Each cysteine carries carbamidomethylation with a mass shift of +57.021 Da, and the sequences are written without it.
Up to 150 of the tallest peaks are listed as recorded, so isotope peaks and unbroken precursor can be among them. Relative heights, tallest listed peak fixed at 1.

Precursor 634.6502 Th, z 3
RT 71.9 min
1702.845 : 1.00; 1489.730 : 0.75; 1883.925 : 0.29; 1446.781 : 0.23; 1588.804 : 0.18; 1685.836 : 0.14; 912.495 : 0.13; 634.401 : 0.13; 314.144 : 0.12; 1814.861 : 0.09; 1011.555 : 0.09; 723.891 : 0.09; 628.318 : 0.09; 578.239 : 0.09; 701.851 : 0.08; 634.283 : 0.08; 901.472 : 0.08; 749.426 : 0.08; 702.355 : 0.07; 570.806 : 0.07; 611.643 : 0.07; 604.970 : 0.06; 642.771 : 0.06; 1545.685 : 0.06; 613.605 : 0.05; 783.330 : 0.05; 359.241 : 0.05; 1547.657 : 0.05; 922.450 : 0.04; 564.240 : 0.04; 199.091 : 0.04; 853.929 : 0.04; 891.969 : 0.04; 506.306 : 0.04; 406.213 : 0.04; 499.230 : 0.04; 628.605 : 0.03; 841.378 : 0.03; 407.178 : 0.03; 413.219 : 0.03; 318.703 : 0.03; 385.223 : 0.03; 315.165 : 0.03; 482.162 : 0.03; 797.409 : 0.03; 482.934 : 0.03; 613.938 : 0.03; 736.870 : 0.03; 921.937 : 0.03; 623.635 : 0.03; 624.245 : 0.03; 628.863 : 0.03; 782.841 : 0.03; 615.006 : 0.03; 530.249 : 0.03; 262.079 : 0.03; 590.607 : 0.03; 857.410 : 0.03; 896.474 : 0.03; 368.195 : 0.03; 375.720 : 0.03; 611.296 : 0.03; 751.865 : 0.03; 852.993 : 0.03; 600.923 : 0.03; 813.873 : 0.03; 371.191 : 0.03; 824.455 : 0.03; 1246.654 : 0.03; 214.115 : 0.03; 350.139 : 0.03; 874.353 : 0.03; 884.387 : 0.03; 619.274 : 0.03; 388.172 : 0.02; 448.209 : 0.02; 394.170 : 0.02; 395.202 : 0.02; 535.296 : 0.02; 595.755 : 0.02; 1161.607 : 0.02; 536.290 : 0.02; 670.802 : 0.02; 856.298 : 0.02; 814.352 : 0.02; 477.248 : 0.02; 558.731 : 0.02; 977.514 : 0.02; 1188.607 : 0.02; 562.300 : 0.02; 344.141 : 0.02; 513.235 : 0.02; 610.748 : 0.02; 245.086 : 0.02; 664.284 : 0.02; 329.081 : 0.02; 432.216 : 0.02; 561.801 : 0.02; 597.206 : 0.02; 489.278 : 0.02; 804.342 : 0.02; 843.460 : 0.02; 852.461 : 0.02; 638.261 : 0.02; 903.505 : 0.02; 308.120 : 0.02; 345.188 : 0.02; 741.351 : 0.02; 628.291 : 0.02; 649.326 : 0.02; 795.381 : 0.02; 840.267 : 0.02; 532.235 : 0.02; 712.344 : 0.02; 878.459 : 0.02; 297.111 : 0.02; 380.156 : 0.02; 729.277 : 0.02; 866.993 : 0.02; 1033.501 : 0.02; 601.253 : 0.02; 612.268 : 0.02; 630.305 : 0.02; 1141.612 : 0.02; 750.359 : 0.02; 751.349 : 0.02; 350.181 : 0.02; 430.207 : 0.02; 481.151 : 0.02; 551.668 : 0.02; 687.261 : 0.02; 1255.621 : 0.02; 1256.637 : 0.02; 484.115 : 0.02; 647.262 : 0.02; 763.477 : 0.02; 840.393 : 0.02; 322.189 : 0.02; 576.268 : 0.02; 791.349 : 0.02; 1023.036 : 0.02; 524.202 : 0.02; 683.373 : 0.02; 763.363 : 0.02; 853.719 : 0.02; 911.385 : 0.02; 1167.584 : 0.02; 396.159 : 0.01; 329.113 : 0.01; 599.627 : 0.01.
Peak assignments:
  359.241 y3
  506.306 y4
  749.426 y6
  912.495 y7
  1011.555 y8
  570.806 y9++
  1255.621 y10
  628.318 y10++
  701.851 y11++
  1489.730 y12
  1588.804 y13
  1702.845 y14
  314.144 b3
  413.219 b4
  489.278 y4-NH3
  561.801 y9-H2O++
  562.300 y9-NH3++
  736.870 y12-NH3++
  1685.836 y14-NH3
  395.202 b4-H2O
  874.353 b8-NH3
  763.363 b13-H2O++
  702.355 y11++ 13C
Possible sequences:
  AQNVSFDEVYDKFALR, almost certain
Formula: C86H128N22O27; Mass error: -1.7 ppm; Share of listed intensity explained: 43%; Cleavages seen: 11 of 15

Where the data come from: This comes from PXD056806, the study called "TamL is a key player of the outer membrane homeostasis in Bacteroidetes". Species sampled: Flavobacterium johnsoniae. Recorded for this sample: medium: CYE medium. Protease used: trypsin. The spectra were recorded on timsTOF Pro.